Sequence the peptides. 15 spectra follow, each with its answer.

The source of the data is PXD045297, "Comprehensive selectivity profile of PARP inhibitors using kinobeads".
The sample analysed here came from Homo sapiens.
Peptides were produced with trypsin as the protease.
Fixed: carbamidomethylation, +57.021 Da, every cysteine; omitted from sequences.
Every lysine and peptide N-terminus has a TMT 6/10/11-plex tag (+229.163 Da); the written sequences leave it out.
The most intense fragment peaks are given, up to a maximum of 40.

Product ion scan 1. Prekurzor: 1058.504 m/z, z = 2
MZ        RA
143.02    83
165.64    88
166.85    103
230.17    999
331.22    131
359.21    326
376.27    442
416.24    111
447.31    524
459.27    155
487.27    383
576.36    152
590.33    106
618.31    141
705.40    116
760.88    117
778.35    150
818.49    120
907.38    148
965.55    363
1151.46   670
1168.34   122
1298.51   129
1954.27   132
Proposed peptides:
1. EGAMCEEDFIEEAK 0.99
Calculated mass: 2114.9906 Da; From protein: Tyrosine-protein kinase Tec (TEC, P42680); Order taken from the database: E7-D8
Fragment matches: 230.17 is tag ion, 331.22 is a1, 359.21 is b1, 376.27 is y1, 416.24 is b2, 447.31 is y2, 459.27 is a3, 487.27 is b3, 576.36 is y3, 618.31 is b4, 705.40 is y4, 778.35 is b5, 818.49 is y5, 907.38 is b6, 965.55 is y6, 1151.46 is b8, 1298.51 is b9

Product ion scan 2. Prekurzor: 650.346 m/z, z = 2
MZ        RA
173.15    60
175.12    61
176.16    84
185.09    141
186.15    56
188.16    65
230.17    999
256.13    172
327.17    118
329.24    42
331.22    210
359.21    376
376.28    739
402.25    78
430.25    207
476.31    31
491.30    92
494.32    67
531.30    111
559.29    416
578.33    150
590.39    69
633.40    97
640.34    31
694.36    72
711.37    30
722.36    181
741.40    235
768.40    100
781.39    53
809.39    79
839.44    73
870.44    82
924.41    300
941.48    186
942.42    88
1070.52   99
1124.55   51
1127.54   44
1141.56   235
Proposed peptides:
1. EAEYSDK 0.99
Calculated mass: 1298.6760 Da; From protein: Ephrin type-B receptor 4 (EPHB4, P54760); Order taken from the database: none
Fragment matches: 230.17 is tag ion, 331.22 is a1, 359.21 is b1, 376.28 is y1, 402.25 is a2, 430.25 is b2, 491.30 is y2, 531.30 is a3, 559.29 is b3, 578.33 is y3, 694.36 is a4, 722.36 is b4, 741.40 is y4, 781.39 is a5, 809.39 is b5, 870.44 is y5, 924.41 is b6, 941.48 is y6

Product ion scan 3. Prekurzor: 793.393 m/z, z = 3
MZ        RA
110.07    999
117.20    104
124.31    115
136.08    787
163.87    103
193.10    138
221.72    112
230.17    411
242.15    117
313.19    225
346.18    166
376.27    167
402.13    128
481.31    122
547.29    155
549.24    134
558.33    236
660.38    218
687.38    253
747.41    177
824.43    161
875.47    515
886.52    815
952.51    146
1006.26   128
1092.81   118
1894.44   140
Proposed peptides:
1. ETSISAGYEVCQHEVLGGGR 0.90
Calculated mass: 2377.1535 Da; From protein: Myosin light chain kinase 3 (MYLK3, Q32MK0); Order taken from the database: E1-S3, A6-G7, Y8-C11, V15-L16, G17-R20
Fragment matches: 110.07 is H immonium, 136.08 is Y immonium, 230.17 is tag ion, 346.18 is y4, 547.29 is b3, 558.33 is y6, 660.38 is b4, 687.38 is y7, 747.41 is b5, 824.43 is y8, 875.47 is b7, 952.51 is y9

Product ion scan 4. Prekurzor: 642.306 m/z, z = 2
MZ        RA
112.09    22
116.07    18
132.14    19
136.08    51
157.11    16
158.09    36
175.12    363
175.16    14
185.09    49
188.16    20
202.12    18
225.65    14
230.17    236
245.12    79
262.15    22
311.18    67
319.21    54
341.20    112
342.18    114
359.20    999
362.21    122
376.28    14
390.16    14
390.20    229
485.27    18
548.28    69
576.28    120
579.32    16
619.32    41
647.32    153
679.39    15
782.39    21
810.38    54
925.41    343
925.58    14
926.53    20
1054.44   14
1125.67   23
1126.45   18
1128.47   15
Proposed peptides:
1. CWAYDPSR 0.99
Calculated mass: 1282.5967 Da; From protein: Focal adhesion kinase 1 (PTK2, Q05397); Order taken from the database: none
Fragment matches: 112.09 is R-NH3 immonium, 136.08 is Y immonium, 157.11 is y1-H2O, 158.09 is y1-NH3, 175.12 is y1, 185.09 is internal PS, 230.17 is tag ion, 245.12 is y2-NH3, 262.15 is y2, 341.20 is y3-H2O, 342.18 is y3-NH3, 359.20 is y3, 362.21 is a1, 390.20 is b1, 548.28 is a2, 576.28 is b2, 619.32 is a3, 647.32 is b3, 782.39 is a4, 810.38 is b4, 925.41 is b5

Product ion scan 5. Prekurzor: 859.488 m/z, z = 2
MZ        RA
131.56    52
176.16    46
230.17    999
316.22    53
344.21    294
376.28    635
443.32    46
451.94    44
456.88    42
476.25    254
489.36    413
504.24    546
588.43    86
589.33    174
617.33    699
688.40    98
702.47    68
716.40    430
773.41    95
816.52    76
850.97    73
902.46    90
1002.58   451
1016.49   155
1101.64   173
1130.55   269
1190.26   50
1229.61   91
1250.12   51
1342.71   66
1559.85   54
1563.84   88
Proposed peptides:
1. NCLVGENNVLK 0.99
Calculated mass: 1716.9598 Da; From protein: Tyrosine-protein kinase Fer (FER, P16591); Order taken from the database: none
Fragment matches: 230.17 is tag ion, 316.22 is a1, 344.21 is b1, 376.28 is y1, 476.25 is a2, 489.36 is y2, 504.24 is b2, 588.43 is y3, 589.33 is a3, 617.33 is b3, 688.40 is a4, 702.47 is y4, 716.40 is b4, 773.41 is b5, 816.52 is y5, 850.97 is precursor-NH3 2+, 902.46 is b6, 1002.58 is y7, 1016.49 is b7, 1101.64 is y8, 1130.55 is b8, 1229.61 is b9, 1342.71 is b10

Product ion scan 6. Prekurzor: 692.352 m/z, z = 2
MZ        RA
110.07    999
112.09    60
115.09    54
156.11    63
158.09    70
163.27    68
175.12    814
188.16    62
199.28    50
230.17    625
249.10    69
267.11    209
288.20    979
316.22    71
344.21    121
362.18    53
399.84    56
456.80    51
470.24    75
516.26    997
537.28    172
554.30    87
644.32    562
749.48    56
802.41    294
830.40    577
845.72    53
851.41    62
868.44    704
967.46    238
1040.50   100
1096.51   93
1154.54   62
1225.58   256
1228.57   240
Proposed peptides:
1. NGDQWHEIR 0.99
Calculated mass: 1382.6894 Da; From protein: Wee1-like protein kinase (WEE1, P30291); Order taken from the database: G2-D3
Fragment matches: 110.07 is H immonium, 112.09 is R-NH3 immonium, 158.09 is y1-NH3, 175.12 is y1, 230.17 is tag ion, 249.10 is internal HE-H2O, 267.11 is internal HE, 288.20 is y2, 316.22 is a1, 344.21 is b1, 362.18 is y5-NH3 2+, 516.26 is b3, 537.28 is y4-NH3, 554.30 is y4, 644.32 is b4, 802.41 is a5, 830.40 is b5, 851.41 is y6-NH3, 868.44 is y6, 967.46 is b6, 1040.50 is y8, 1096.51 is b7

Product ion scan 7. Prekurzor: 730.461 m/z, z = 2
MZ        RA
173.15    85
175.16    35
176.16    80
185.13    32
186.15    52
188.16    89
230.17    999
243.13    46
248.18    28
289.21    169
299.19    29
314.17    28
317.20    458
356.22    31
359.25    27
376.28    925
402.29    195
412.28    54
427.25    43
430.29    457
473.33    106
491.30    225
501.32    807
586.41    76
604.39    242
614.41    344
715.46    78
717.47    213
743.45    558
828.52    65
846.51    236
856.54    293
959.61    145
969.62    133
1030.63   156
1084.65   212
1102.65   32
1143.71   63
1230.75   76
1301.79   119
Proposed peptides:
1. SLAIELLDK 0.99
Calculated mass: 1458.9063 Da; From protein: Mitogen-activated protein kinase kinase kinase kinase 3 (MAP4K3, Q8IVH8); Order taken from the database: none
Fragment matches: 185.13 is internal LA, 230.17 is tag ion, 243.13 is internal IE, 289.21 is a1, 314.17 is internal AIE, 317.20 is b1, 356.22 is internal IEL, 359.25 is y1-NH3, 376.28 is y1, 402.29 is a2, 412.28 is b2-H2O, 427.25 is internal LAIE, 430.29 is b2, 473.33 is a3, 491.30 is y2, 501.32 is b3, 586.41 is a4, 604.39 is y3, 614.41 is b4, 715.46 is a5, 717.47 is y4, 743.45 is b5, 846.51 is y5, 856.54 is b6, 959.61 is y6, 969.62 is b7, 1030.63 is y7, 1084.65 is b8, 1143.71 is y8

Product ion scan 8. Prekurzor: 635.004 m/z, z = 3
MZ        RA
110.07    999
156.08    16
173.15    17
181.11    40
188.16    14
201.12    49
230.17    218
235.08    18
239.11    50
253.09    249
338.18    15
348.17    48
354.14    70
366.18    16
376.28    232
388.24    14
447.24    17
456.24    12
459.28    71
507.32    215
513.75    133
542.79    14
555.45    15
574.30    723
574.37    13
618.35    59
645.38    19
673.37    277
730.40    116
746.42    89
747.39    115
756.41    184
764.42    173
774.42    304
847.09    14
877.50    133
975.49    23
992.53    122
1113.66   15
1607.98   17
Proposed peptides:
1. GTADVTHDLQEMK 0.99
Calculated mass: 1901.9923 Da; From protein: Solute carrier family 2, facilitated glucose transporter member 1 (SLC2A1, P11166); Order taken from the database: G1-T2, Q10-E11
Fragment matches: 110.07 is H immonium, 201.12 is internal VT, 230.17 is tag ion, 239.11 is internal TH, 253.09 is internal HD, 338.18 is internal VTH, 354.14 is internal THD, 366.18 is internal HDL, 376.28 is y1, 388.24 is b2, 447.24 is b7-H2O 2+, 456.24 is b7 2+, 459.28 is b3, 507.32 is y2, 513.75 is b8 2+, 574.30 is b4, 618.35 is y3-H2O, 645.38 is a5, 673.37 is b5, 746.42 is a6, 747.39 is y4-NH3, 756.41 is b6-H2O, 764.42 is y4, 774.42 is b6, 877.50 is y5, 975.49 is y6-NH3, 992.53 is y6

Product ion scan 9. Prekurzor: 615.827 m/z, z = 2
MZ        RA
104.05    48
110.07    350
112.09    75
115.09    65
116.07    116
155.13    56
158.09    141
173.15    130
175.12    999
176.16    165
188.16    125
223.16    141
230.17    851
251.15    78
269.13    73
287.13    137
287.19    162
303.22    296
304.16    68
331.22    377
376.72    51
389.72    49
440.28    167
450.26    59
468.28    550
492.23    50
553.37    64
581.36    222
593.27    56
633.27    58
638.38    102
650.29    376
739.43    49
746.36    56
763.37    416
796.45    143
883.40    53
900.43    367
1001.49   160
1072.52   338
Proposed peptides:
1. THLGTGMER 0.99
Calculated mass: 1229.6389 Da; From protein: Focal adhesion kinase 1 (PTK2, Q05397); Order taken from the database: none
Fragment matches: 104.05 is M immonium, 110.07 is H immonium, 112.09 is R-NH3 immonium, 158.09 is y1-NH3, 175.12 is y1, 223.16 is internal HL-CO, 230.17 is tag ion, 251.15 is internal HL, 287.13 is y2-NH3, 303.22 is a1, 304.16 is y2, 331.22 is b1, 389.72 is b6-H2O 2+, 440.28 is a2, 450.26 is b2-H2O, 468.28 is b2, 492.23 is y4, 553.37 is a3, 581.36 is b3, 593.27 is y5, 633.27 is y6-NH3, 638.38 is b4, 650.29 is y6, 739.43 is b5, 746.36 is y7-NH3, 763.37 is y7, 796.45 is b6, 883.40 is y8-NH3, 900.43 is y8

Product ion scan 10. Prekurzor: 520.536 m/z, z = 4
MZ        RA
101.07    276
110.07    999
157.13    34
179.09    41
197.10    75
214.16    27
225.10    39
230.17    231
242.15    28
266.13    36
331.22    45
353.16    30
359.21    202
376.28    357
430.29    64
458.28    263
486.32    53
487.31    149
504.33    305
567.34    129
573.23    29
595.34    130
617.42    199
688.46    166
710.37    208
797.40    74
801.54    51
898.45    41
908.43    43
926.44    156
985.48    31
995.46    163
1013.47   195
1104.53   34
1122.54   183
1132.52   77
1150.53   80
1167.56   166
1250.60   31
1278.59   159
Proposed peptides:
1. EVHDSESHQLALQK 0.99
Calculated mass: 2078.1162 Da; From protein: Serine/threonine-protein kinase MRCK beta (CDC42BPB, Q9Y5S2); Order taken from the database: none
Fragment matches: 101.07 is Q immonium, 110.07 is H immonium, 197.10 is internal SH-CO, 214.16 is internal QL-CO, 225.10 is internal SH, 230.17 is tag ion, 242.15 is internal QL, 266.13 is internal HQ, 331.22 is a1, 353.16 is internal SHQ, 359.21 is b1, 376.28 is y1, 430.29 is a2, 458.28 is b2, 486.32 is y2-H2O, 487.31 is y2-NH3, 504.33 is y2, 567.34 is a3, 595.34 is b3, 617.42 is y3, 688.46 is y4, 710.37 is b4, 797.40 is b5, 801.54 is y5, 898.45 is a6, 908.43 is b6-H2O, 926.44 is b6, 985.48 is a7, 995.46 is b7-H2O, 1013.47 is b7, 1122.54 is a8, 1132.52 is b8-H2O, 1150.53 is b8, 1250.60 is a9, 1278.59 is b9

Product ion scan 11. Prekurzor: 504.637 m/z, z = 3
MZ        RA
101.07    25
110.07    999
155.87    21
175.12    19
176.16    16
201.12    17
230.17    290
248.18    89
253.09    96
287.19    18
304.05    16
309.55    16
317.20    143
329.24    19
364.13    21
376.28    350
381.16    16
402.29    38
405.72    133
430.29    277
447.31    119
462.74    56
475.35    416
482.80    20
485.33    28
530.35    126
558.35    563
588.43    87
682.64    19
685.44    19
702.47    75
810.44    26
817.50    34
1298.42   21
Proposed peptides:
1. SLQHDNIVK 0.99
Calculated mass: 1510.8873 Da; From protein: Tyrosine-protein kinase JAK2 (JAK2, O60674); Order taken from the database: none
Fragment matches: 101.07 is Q immonium, 110.07 is H immonium, 230.17 is tag ion, 253.09 is internal HD, 317.20 is b1, 376.28 is y1, 402.29 is a2, 405.72 is b5 2+, 430.29 is b2, 462.74 is b6 2+, 475.35 is y2, 530.35 is a3, 558.35 is b3, 588.43 is y3, 702.47 is y4, 810.44 is b5, 817.50 is y5

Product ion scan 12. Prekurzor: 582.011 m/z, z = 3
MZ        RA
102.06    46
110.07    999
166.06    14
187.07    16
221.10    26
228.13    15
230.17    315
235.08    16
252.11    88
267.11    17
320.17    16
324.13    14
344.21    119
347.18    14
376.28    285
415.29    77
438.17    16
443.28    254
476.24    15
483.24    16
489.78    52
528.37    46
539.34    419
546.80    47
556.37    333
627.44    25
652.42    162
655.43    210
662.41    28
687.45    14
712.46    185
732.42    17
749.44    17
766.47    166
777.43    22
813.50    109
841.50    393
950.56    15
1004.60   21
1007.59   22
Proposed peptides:
1. NVLVGEHNIYK 0.99
Calculated mass: 1743.0085 Da; From protein: Tyrosine-protein kinase FRK (FRK, P42685); Order taken from the database: none
Fragment matches: 102.06 is E immonium, 110.07 is H immonium, 187.07 is internal GE, 228.13 is internal NI, 230.17 is tag ion, 252.11 is internal HN, 267.11 is internal EH, 324.13 is internal GEH, 344.21 is b1, 376.28 is y1, 415.29 is a2, 438.17 is internal GEHN, 443.28 is b2, 489.78 is b7 2+, 528.37 is a3, 539.34 is y2, 546.80 is b8 2+, 556.37 is b3, 652.42 is y3, 655.43 is b4, 712.46 is b5, 749.44 is y4-NH3, 766.47 is y4, 813.50 is a6, 841.50 is b6

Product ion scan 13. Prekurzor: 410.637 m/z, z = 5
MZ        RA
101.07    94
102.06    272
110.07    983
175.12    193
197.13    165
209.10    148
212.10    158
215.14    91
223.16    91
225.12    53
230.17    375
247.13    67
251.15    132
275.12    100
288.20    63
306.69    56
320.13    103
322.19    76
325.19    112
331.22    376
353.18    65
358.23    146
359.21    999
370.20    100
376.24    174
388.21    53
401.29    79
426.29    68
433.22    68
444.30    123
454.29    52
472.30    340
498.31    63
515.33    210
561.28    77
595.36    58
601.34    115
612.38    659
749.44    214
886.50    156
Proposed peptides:
1. EIEIQAHLHHPNILR 0.99
Calculated mass: 2048.1482 Da; From protein: Aurora kinase B (AURKB, Q96GD4); Order taken from the database: I4-L8
Fragment matches: 101.07 is Q immonium, 102.06 is E immonium, 110.07 is H immonium, 175.12 is y1, 209.10 is internal AH, 212.10 is internal PN, 223.16 is internal HL-CO, 230.17 is tag ion, 247.13 is internal HH-CO, 251.15 is internal HL, 275.12 is internal HH, 288.20 is y2, 306.69 is y5 2+, 322.19 is internal AHL, 325.19 is internal PNI, 331.22 is a1, 359.21 is b1, 388.21 is internal HLH, 401.29 is y3, 444.30 is a2, 454.29 is b2-H2O, 472.30 is b2, 498.31 is y4-NH3, 515.33 is y4, 595.36 is y5-NH3, 601.34 is b3, 612.38 is y5, 749.44 is y6, 886.50 is y7

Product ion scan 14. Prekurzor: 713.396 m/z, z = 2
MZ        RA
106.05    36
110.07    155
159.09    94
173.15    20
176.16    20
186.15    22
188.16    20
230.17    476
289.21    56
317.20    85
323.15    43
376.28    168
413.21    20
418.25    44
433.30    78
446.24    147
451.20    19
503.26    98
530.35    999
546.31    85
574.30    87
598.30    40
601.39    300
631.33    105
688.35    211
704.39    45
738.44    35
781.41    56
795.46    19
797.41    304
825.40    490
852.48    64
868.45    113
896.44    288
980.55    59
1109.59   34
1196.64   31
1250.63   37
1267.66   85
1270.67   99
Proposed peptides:
1. SEGAGGHAPGK 0.99
Calculated mass: 1424.7778 Da; From protein: 5'-AMP-activated protein kinase subunit beta-2 (PRKAB2, O43741); Order taken from the database: none
Fragment matches: 110.07 is H immonium, 230.17 is tag ion, 289.21 is a1, 317.20 is b1, 323.15 is internal AGGH, 376.28 is y1, 413.21 is b7 2+, 418.25 is a2, 433.30 is y2, 446.24 is b2, 503.26 is b3, 530.35 is y3, 546.31 is a4, 574.30 is b4, 601.39 is y4, 631.33 is b5, 688.35 is b6, 704.39 is precursor-H2O 2+, 738.44 is y5, 795.46 is y6, 797.41 is a7, 825.40 is b7, 852.48 is y7, 868.45 is a8, 896.44 is b8, 980.55 is y9, 1109.59 is y10

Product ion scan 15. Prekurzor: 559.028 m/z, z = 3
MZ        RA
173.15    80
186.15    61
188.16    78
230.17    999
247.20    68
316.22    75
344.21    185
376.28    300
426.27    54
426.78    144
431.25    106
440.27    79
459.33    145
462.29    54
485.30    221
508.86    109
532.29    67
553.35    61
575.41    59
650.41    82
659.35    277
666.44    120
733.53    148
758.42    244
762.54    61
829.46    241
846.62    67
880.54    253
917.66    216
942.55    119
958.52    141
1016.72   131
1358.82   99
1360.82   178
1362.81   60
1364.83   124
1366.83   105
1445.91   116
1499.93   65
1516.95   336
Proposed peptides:
1. NSEVVAIKK 0.99
Calculated mass: 1674.0648 Da; From protein: Serine/threonine-protein kinase TAO2 (TAOK2, Q9UL54); Order taken from the database: E3-V4
Fragment matches: 230.17 is tag ion, 316.22 is a1, 344.21 is b1, 376.28 is y1, 431.25 is b2, 459.33 is y4 2+, 508.86 is y5 2+, 532.29 is a3, 553.35 is precursor-NH3 3+, 650.41 is b8 2+, 666.44 is y8 2+, 733.53 is y2, 758.42 is b5, 829.46 is b6, 846.62 is y3, 917.66 is y4, 942.55 is b7, 1016.72 is y5